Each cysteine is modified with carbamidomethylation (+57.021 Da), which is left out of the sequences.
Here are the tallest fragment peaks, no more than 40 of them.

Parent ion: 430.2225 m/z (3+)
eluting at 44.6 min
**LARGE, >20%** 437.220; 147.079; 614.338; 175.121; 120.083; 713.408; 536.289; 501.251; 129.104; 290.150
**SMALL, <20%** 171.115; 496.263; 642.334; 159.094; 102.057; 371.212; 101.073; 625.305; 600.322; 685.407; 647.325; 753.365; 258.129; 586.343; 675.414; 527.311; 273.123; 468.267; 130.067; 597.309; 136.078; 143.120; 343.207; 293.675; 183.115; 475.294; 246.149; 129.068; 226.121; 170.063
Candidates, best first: {"KYGFEQVFDR": "99%"}
Modified residues: none | Elemental formula: C60H85N15O17 | Mass error: +16.2 ppm | Matched intensity: 45% | Bonds covered: 6 of 9 | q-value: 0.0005 | Residues whose order the peaks leave open: K1-F4
Assignments:
imm(Q): 101.073
imm(E): 102.057
imm(F): 120.083
imm(Y): 136.078
y1: 175.121
y2-NH3: 273.123
y2: 290.150
y3: 437.220
a4: 468.267
b4: 496.263
y4: 536.289
a5: 597.309
b5: 625.305
y5-NH3: 647.325
b6: 753.365

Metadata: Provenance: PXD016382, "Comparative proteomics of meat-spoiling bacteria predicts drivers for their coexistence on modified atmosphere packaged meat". Sample details: material: bacterial cells; medium: meat simulation medium; time: exponential growth phase. Proteolytic enzyme: trypsin. Acquired on Q Exactive HF-X with HCD.